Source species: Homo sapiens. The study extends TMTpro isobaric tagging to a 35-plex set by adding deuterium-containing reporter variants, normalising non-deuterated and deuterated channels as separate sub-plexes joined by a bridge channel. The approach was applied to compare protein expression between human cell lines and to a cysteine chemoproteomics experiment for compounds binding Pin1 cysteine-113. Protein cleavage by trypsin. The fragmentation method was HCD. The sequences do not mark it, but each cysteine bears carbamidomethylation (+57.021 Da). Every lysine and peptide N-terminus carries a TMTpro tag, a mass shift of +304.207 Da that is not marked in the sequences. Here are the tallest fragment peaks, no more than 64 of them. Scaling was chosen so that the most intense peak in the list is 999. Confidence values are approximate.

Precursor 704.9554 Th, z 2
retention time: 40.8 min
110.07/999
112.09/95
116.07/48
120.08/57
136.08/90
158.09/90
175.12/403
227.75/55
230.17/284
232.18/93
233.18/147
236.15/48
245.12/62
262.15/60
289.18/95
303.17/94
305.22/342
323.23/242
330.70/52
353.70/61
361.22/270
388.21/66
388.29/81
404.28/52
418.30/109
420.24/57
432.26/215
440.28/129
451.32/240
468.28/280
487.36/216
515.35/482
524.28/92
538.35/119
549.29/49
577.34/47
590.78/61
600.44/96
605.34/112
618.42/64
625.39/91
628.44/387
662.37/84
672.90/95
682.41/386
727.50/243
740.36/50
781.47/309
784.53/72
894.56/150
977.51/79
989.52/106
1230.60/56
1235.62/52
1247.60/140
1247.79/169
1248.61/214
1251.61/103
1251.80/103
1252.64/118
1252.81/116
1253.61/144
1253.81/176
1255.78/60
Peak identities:
* 451.32 = y1 +K
* 538.35 = y2 +S
* 625.39 = y3 +S
* 682.41 = y4 +G
* 781.47 = y5 +V
* 894.56 = y6 +I
* 515.35 = b2 +PI
* 628.44 = b3 +I
* 727.50 = b4 +V
* 784.53 = b5 +G
* 487.36 = a2
* 600.44 = a3
* 305.22 = cleaved tag
Match: PIIVGSSK
Probability: 0.99
Modifications: only the fixed ones
Error: +1.1 ppm
Cleavages seen: 6 of 7
Protein: Phosphatidylinositol-3,5-bisphosphate 3-phosphatase MTMR6 (MTMR6, Q9Y217)
Species: Homo sapiens
Order not fixed by the main ion series: P1-I2